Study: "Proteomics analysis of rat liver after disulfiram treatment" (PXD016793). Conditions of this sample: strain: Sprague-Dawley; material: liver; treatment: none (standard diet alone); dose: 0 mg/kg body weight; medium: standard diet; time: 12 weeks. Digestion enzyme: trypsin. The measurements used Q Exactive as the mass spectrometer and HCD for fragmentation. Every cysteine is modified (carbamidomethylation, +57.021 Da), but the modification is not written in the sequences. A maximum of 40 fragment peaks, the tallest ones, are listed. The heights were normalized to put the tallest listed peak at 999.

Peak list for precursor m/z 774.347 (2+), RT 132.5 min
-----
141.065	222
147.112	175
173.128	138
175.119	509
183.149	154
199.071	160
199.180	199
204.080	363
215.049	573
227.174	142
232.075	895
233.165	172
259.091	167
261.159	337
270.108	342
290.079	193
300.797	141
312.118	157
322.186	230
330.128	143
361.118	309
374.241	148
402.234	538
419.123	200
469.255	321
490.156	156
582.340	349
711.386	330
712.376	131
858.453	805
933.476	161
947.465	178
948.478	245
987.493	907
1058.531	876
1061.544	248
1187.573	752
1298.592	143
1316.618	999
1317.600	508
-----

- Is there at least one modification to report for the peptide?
  No reportable modification.

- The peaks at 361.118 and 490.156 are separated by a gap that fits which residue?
  The observed gap, 129.038, agrees with the residue mass of glutamate (E), 129.043.

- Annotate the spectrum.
  m/z 175.119: y1
m/z 322.186: y2
m/z 469.255: y3
m/z 582.340: y4
m/z 711.386: y5
m/z 858.453: y6
m/z 987.493: y7
m/z 1058.531: y8
m/z 1187.573: y9
m/z 1316.618: y10
m/z 232.075: b2
m/z 361.118: b3
m/z 490.156: b4
m/z 1298.592: y10-H2O
m/z 204.080: a2
m/z 233.165: int(LF-CO)
m/z 259.091: int(EE)
m/z 261.159: int(LF)
m/z 290.079: int(CE)
m/z 312.118: int(EEA-H2O)
m/z 330.128: int(EEA)
m/z 419.123: int(CEE)

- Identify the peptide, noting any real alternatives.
  ACEEAEFELFFR, high, 99%

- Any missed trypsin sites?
  Zero.

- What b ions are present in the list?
  b2, b3 and b4.

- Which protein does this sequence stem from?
  Nicotinate phosphoribosyltransferase (Naprt, Q6XQN1), residues 35 to 46 (shared; other genes: 1).